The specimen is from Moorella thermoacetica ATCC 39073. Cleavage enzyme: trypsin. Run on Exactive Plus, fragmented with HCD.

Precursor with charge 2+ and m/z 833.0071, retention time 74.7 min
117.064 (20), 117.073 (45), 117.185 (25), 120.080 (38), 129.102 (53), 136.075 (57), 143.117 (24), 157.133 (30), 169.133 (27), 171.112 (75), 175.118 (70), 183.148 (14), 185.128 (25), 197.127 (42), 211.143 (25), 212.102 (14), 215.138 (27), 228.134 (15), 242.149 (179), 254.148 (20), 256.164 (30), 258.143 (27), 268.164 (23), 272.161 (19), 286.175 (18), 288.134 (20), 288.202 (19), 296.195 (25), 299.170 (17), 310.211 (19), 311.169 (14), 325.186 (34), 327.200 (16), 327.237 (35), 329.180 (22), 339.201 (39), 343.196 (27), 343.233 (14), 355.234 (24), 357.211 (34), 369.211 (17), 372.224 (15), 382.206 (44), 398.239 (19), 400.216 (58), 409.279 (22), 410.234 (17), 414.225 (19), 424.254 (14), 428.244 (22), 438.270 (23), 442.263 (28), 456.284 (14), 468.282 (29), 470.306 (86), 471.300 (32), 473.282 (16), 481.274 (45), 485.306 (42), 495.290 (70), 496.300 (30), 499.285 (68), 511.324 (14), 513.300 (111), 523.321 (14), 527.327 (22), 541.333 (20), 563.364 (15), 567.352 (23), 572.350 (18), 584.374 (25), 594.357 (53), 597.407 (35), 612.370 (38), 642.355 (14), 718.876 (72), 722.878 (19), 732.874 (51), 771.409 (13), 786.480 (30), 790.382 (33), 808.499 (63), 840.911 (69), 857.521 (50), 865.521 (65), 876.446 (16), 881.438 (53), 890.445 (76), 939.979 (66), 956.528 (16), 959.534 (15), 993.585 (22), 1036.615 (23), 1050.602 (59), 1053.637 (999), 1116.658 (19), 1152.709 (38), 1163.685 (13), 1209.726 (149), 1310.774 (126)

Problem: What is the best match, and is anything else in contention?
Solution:
* VAALTGVPVATIVNLAR	99%

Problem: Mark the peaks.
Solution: 143.117 [a2]; 157.133 [int AL-CO]; 169.133 [int VP-CO]; 171.112 [b2]; 175.118 [y1]; 185.128 [int AL]; 197.127 [int VP]; 215.138 [int LT]; 228.134 [int NL]; 242.149 [b3]; 254.148 [int GVP]; 256.164 [int AAL]; 258.143 [int TGV]; 268.164 [int PVA]; 272.161 [int LTG]; 286.175 [int ALT]; 296.195 [int VPV]; 299.170 [int NLA]; 327.200 [int IVN]; 327.237 [a4]; 343.196 [int ALTG]; 355.234 [b4]; 357.211 [int AALT]; 369.211 [int PVAT]; 398.239 [int VNLA]; 438.270 [b5-H2O]; 456.284 [b5]; 473.282 [y4]; 485.306 [a6]; 495.290 [b6-H2O]; 513.300 [b6]; 527.327 [y10 2+]; 572.350 [y5]; 584.374 [a7]; 594.357 [b7-H2O]; 612.370 [b7]; 786.480 [y7]; 808.499 [b9]; 857.521 [y8]; 1036.615 [y10-NH3]; 1053.637 [y10]; 1152.709 [y11]; 1209.726 [y12]; 1310.774 [y13]

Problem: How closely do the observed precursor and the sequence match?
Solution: The calculated m/z equals 833.0065; accordingly, the error equals +0.7 ppm.